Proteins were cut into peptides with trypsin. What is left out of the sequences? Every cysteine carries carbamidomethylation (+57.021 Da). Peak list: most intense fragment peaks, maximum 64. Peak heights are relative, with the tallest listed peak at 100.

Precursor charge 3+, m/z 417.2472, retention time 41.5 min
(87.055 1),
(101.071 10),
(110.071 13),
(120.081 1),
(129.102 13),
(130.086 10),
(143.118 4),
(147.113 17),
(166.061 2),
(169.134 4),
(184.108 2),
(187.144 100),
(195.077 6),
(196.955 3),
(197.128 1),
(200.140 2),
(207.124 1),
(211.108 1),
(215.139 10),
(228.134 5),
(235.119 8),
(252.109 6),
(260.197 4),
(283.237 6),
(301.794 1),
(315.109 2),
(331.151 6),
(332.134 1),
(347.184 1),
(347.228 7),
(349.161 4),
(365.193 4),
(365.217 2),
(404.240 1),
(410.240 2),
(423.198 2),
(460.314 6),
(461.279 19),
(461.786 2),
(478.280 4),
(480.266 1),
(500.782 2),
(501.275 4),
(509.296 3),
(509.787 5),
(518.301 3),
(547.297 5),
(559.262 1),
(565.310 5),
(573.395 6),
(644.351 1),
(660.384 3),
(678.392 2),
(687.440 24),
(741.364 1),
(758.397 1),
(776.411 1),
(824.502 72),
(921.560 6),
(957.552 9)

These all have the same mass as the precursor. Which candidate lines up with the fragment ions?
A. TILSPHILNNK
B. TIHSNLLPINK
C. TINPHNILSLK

It's C: TINPHNILSLK.

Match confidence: 99%
Marked peaks:
147.113 → y_1
260.197 → y_2
347.228 → y_3
460.314 → y_4
573.395 → y_5
687.440 → y_6
824.502 → y_7
921.560 → y_8
461.279 → y_8(2+)
518.301 → y_9(2+)
215.139 → b_2
129.102 → y_1-H2O
130.086 → y_1-NH3
404.240 → y_7-NH3(2+)
509.296 → y_9-H2O(2+)
509.787 → y_9-NH3(2+)
197.128 → b_2-H2O
187.144 → a_2
200.140 → IN-CO internal
207.124 → PH-CO internal
228.134 → IN internal
235.119 → PH internal
252.109 → HN internal
349.161 → NPH internal
365.193 → HNI internal
478.280 → HNIL internal
87.055 → imm(N)
110.071 → imm(H)